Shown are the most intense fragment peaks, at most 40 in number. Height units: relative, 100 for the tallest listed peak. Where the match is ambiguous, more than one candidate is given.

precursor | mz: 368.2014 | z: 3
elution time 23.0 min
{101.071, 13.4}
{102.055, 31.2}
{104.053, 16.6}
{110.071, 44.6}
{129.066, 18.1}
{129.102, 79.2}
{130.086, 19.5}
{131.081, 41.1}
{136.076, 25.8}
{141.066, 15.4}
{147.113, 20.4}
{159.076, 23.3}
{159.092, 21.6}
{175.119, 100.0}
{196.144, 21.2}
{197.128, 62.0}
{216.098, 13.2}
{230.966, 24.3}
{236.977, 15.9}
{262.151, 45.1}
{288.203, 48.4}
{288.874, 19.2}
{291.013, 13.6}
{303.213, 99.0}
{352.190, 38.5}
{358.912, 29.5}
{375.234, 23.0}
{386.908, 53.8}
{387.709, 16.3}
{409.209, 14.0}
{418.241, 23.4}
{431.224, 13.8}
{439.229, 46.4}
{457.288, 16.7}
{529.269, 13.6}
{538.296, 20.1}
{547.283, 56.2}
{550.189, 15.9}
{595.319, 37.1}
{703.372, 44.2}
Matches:
* QLSAGVEDKR (confidence 99%)
Modified residues: none | Molecular formula: C45H79N15O17 | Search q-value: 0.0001 | Protein: High affinity cGMP-specific 3',5'-cyclic phosphodiesterase 9A (PDE9A, O76083) | Residues: 85-94 | Stretches of unproven order: Q1-L2, G5-V6
Peak identities: 101.071 -> a_1, 102.055 -> imm(E), 175.119 -> y_1, 216.098 -> int(SAG), 303.213 -> y_2, 352.190 -> y_6^2, 387.709 -> y_7^2, 418.241 -> y_3, 431.224 -> y_8^2, 439.229 -> b_5-18, 529.269 -> y_4-18, 538.296 -> b_6-18, 547.283 -> y_4, 703.372 -> y_6

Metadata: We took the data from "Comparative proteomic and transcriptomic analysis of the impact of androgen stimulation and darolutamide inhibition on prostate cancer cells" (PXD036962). The sample originates from Homo sapiens. Conditions of this sample: strain: VCaP; material: prostate cancer cell line. Digestion of the proteins employed trypsin. Spectra were acquired by HCD fragmentation; the instrument was Q Exactive Plus.